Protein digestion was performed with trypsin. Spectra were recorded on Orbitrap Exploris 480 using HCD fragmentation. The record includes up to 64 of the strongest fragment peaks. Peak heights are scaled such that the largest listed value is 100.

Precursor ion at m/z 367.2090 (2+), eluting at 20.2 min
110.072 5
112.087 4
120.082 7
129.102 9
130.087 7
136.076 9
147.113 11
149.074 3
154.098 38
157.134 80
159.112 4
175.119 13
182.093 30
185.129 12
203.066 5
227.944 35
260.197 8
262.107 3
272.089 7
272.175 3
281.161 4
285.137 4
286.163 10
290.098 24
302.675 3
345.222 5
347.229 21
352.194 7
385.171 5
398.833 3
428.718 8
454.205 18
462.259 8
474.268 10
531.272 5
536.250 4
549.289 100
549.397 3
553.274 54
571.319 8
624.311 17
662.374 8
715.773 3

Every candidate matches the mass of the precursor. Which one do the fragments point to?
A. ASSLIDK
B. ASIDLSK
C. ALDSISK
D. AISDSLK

D
Totals of matched b and y ions: 2 for A, 4 for B, 5 for C and 7 for D.

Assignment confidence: 99%
Annotation: 147.11 [y1], 260.20 [y2], 347.23 [y3], 462.26 [y4], 549.29 [y5], 662.37 [y6], 185.13 [b2], 129.10 [y1-H2O], 130.09 [y1-NH3], 157.13 [a2], 203.07 [int. SD], 272.09 [int. SDS-H2O], 290.10 [int. SDS]